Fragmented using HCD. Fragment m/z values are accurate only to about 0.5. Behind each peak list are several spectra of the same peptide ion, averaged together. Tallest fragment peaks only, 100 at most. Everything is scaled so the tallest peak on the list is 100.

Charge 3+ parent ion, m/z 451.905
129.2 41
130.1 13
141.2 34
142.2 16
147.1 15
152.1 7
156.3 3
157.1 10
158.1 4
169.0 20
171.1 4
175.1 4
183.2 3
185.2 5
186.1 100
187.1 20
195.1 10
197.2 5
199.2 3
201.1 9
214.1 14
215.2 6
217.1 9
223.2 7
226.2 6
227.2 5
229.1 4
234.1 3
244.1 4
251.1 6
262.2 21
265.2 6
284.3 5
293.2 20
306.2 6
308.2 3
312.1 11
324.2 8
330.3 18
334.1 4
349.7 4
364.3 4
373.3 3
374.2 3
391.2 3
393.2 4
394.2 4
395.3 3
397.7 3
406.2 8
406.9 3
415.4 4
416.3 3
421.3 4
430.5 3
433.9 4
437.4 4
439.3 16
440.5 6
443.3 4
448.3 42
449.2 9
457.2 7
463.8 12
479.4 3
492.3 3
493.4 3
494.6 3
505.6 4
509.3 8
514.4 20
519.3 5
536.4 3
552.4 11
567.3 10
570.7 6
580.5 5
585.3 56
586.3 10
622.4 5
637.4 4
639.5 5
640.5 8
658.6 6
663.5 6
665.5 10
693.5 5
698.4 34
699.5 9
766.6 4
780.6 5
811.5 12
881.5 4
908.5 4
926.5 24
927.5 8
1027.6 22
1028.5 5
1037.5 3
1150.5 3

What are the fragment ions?
mz,ion
147.1,y1
262.2,y2
391.2,y3
448.3,y4
585.3,y5
293.2,y5++
698.4,y6
811.5,y7
926.5,y8
463.8,y8++
1027.6,y9
514.4,y9++
214.1,b2
129.2,y1-H2O
244.1,y2-H2O
373.3,y3-H2O
374.2,y3-NH3
567.3,y5-H2O
186.1,a2
449.2,y4 isotope
586.3,y5 isotope
699.5,y6 isotope
927.5,y8 isotope
1028.5,y9 isotope

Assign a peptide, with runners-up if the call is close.
NVLTDILHGEDK [99%]

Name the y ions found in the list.
y1, y2, y3, y4, y5, y6, y7, y8 and y9.

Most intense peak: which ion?
The peak at m/z 186.1 comes from a2, that is, the first 2 residues (NV), charge 1+, minus CO.

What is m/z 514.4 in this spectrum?
Assignment for m/z 514.4: y9++, i.e. the last 9 residues (TDILHGEDK), charge 2+.

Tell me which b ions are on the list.
b2.